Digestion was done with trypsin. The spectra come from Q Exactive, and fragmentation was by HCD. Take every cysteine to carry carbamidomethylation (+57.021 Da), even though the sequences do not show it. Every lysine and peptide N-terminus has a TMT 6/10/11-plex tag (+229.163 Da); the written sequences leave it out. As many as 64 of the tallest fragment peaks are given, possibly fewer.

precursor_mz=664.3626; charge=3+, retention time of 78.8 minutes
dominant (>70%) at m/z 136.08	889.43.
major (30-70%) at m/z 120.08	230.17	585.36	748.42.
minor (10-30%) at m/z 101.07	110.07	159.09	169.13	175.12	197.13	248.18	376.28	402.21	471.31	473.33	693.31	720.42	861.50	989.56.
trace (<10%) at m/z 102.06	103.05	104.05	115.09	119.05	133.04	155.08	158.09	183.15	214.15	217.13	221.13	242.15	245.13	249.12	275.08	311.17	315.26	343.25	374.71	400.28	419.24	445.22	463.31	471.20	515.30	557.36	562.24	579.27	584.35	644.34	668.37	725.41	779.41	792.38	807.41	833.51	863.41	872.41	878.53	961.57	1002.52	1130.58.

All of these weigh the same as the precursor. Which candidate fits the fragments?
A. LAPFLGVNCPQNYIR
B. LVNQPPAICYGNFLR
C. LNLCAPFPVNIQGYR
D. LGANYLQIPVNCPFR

D

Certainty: high, 99%
Peak labels:
101.07 → Q immonium
120.08 → F immonium
133.04 → C(cam) immonium
136.08 → Y immonium
158.09 → y(1)-17
169.13 → internal-PV-28
175.12 → y(1)
197.13 → internal-PV
214.15 → internal-LQ-28
217.13 → internal-PF-28
230.17 → tag ion
242.15 → internal-LQ
245.13 → internal-PF
275.08 → internal-NC
311.17 → internal-PVN
315.26 → a(1)
343.25 → b(1)
400.28 → b(2)
402.21 → y(3)-17
419.24 → y(3)
445.22 → y(7)^2
471.20 → internal-PVNC
471.31 → b(3)
557.36 → a(4)
562.24 → y(4)-17
579.27 → y(4)
585.36 → b(4)
693.31 → y(5)
720.42 → a(5)
748.42 → b(5)
792.38 → y(6)
833.51 → a(6)
861.50 → b(6)
872.41 → y(7)-17
889.43 → y(7)
961.57 → a(7)
989.56 → b(7)
1002.52 → y(8)
1130.58 → y(9)